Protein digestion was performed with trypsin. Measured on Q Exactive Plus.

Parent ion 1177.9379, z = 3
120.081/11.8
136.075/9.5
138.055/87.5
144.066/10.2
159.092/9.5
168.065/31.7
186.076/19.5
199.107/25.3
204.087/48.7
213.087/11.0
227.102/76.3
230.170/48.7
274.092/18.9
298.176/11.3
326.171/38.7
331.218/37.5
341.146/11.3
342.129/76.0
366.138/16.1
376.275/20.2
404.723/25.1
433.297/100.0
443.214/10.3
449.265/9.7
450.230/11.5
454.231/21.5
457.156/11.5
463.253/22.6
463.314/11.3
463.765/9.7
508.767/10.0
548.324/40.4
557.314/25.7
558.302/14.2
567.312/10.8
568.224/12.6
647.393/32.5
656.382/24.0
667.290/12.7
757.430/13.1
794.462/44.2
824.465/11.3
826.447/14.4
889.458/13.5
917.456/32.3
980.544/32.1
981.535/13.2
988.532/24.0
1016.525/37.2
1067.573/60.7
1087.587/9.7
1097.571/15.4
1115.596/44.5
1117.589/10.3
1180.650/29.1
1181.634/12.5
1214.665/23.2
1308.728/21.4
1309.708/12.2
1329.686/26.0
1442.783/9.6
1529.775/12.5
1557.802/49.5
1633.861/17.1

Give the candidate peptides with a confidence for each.
(tmt)-TPEVTC(cam)VVVDLDPEDPEVQISWFVDGK(tmt)
Posterior probability: 99%
Also possible: -

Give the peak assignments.
120.081 is immonium F | 159.092 is immonium W | 199.107 is int(PE-CO) | 213.087 is int(DP) | 227.102 is int(PE) | 230.170 is whole tag | 326.171 is int(PEV) | 331.218 is b1 | 342.129 is int(DPE) | 376.275 is y1 | 433.297 is y2 | 443.214 is int(VDLD) | 454.231 is int(PEVQ) | 457.156 is int(DPED) | 548.324 is y3 | 557.314 is b3 | 567.312 is int(PEVQI) | 568.224 is int(PEDPE) | 647.393 is y4 | 656.382 is b4 | 667.290 is int(PEDPEV) | 757.430 is b5 | 794.462 is y5 | 917.456 is b6 | 980.544 is y6 | 988.532 is a7 | 1016.525 is b7 | 1067.573 is y7 | 1115.596 is b8 | 1180.650 is y8 | 1214.665 is b9 | 1329.686 is b10 | 1442.783 is b11 | 1557.802 is b12